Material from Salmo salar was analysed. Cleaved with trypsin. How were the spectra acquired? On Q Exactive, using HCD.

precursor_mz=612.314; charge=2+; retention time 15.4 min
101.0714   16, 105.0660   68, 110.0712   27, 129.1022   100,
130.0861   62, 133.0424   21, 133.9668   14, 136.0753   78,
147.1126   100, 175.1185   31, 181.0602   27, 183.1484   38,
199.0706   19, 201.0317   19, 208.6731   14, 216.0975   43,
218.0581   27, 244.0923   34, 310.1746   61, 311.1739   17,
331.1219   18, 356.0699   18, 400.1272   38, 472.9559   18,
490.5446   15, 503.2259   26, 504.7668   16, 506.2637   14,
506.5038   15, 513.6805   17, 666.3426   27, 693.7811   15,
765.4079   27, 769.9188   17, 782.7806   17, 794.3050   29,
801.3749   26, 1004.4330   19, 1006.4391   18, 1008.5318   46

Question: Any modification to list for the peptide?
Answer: None.

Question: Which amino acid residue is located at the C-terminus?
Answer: Residue: lysine (K).

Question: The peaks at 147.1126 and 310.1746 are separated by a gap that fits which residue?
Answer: A difference of 163.0620 is observed; it matches tyrosine (Y), residue mass 163.0633.

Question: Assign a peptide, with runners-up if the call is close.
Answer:
  SQDKVNELYK (0.99)

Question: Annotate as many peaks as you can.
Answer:
immonium Q: 101.0714
y1-H2O: 129.1022
y1-NH3: 130.0861
immonium Y: 136.0753
y1: 147.1126
b2-NH3: 199.0706
b2: 216.0975
internal QD: 244.0923
y2: 310.1746
b3: 331.1219
y8++: 504.7668
y5: 666.3426
y6: 765.4079
b7: 801.3749
y8: 1008.5318

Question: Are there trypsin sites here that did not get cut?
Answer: Yes, 1: after K4.

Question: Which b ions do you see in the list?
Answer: b2, b3 and b7.

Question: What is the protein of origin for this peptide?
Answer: Alpha-1,4 glucan phosphorylase (pygma, B5DG55), residues 785 to 794.

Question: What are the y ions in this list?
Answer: y1, y2, y5, y6 and y8.